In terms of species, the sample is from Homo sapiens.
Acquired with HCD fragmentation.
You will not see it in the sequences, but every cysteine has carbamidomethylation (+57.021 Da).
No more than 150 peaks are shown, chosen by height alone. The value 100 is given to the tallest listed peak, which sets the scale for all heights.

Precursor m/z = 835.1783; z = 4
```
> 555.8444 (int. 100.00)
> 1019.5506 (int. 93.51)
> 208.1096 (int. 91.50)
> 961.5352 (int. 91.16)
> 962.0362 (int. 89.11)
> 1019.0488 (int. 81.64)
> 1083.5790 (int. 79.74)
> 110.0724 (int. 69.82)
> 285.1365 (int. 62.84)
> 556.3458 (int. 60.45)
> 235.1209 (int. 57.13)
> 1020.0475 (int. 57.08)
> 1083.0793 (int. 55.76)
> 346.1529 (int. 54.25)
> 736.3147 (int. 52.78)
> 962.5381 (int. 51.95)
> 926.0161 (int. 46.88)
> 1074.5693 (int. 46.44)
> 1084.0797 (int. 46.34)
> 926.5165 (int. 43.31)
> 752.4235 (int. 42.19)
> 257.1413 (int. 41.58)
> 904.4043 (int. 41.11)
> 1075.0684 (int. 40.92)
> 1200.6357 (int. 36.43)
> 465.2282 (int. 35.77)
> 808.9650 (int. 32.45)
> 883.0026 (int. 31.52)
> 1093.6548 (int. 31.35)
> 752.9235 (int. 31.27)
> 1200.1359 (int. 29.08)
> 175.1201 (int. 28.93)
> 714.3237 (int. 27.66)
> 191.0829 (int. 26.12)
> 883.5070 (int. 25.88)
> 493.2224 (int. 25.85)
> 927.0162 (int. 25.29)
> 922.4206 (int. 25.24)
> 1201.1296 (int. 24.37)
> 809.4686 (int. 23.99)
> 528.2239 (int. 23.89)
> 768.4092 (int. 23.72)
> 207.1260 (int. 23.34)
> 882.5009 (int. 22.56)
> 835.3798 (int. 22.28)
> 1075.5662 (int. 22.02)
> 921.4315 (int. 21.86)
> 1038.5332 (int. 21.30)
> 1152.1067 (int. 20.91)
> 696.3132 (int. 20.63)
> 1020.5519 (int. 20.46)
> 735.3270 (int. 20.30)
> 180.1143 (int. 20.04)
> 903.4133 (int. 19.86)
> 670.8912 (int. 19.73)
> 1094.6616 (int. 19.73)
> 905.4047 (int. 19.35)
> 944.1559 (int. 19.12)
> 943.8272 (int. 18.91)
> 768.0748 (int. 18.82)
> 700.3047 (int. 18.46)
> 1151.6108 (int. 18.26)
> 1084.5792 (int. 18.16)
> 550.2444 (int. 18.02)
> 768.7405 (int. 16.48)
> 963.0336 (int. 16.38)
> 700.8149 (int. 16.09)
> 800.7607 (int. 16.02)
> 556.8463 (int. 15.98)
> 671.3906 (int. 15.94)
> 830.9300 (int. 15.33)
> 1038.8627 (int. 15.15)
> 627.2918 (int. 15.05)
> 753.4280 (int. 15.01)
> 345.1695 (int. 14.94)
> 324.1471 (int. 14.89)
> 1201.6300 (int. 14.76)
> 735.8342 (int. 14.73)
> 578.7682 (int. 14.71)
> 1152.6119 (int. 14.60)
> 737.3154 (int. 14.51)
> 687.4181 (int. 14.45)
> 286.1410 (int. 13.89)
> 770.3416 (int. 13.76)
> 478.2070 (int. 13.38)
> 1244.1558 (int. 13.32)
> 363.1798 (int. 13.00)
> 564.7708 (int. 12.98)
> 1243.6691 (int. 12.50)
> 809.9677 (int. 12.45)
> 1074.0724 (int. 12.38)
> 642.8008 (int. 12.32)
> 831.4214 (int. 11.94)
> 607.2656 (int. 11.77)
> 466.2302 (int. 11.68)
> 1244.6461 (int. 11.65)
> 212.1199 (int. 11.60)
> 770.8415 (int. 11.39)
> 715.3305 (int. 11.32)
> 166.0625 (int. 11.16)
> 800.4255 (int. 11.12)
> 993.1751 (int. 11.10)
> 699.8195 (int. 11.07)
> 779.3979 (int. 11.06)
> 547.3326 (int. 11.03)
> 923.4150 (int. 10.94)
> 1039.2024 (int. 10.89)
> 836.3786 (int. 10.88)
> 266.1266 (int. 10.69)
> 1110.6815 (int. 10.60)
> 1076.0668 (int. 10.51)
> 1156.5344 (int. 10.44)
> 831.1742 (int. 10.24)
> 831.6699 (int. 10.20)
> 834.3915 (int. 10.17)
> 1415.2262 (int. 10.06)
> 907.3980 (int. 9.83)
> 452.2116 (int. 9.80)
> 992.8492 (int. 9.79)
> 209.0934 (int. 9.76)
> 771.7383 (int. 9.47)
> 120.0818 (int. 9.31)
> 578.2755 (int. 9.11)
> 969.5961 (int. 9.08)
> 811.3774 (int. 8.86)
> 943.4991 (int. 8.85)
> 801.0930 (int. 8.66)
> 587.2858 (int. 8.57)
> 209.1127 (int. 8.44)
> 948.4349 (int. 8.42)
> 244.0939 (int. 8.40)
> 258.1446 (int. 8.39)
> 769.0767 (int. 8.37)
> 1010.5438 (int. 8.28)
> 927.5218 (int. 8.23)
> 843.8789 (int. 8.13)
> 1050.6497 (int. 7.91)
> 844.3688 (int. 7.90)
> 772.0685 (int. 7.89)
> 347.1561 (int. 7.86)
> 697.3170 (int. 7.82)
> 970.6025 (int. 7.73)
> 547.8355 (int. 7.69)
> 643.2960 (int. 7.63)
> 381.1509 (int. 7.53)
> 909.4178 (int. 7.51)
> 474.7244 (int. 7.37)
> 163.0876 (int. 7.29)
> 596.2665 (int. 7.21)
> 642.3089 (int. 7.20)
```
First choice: QPHFGGEVSPHQ[+0.9840]DASFLYTEPLGRVLGVWI
Posterior probability: 0.50
Alternative assignments: QPHFGGEVSPHQDASFLYTEPLGRVLGVWI selected as M+1 - 0.05
Observed mass: 3336.684 Da
Explained peaks for the leading candidate: 208.1096 -> b2-18; 1083.5790 -> y19^2+i; 110.0724 -> immonium H; 1083.0793 -> y19^2; 346.1529 -> b3-17; 736.3147 -> b7-17; 1074.5693 -> y19-17^2; 1084.0797 -> y19^2+2i; 1075.0684 -> y19-17^2+i; 1200.6357 -> y21^2+i; 1200.1359 -> y21^2; 493.2224 -> b4-17; 922.4206 -> b9-17; 1201.1296 -> y21^2+2i; 768.4092 -> y20^3+i; 1075.5662 -> y19-17^2+2i; 921.4315 -> b9-18; 1152.1067 -> y20^2+i; 735.3270 -> b7-18; 768.0748 -> y20^3; 1151.6108 -> y20^2; 1084.5792 -> y19^2+3i; 550.2444 -> b5-17; 768.7405 -> y20^3+2i; 800.7607 -> y21^3+i; 830.9300 -> precursor-17^4; 345.1695 -> b3-18; 1201.6300 -> y21^2+3i; 578.7682 -> b11-17^2; 1152.6119 -> y20^2+2i; 737.3154 -> b7-17+i; 286.1410 -> internal GEV; 363.1798 -> b3; 1074.0724 -> y19-18^2; 642.8008 -> b12-18^2; 831.4214 -> precursor-17^4+2i; 607.2656 -> b6-17; 800.4255 -> y21^3; 1076.0668 -> y19-17^2+3i; 1156.5344 -> b11-17; 831.1742 -> precursor-17^4+i; 831.6699 -> precursor-17^4+3i; 209.0934 -> b2-17; 120.0818 -> immonium F; 578.2755 -> b11-18^2; 801.0930 -> y21^3+2i; 587.2858 -> b11^2; 209.1127 -> b2-18+i; 244.0939 -> internal GGE; 769.0767 -> y20^3+3i; 347.1561 -> b3-17+i; 909.4178 -> b17-18^2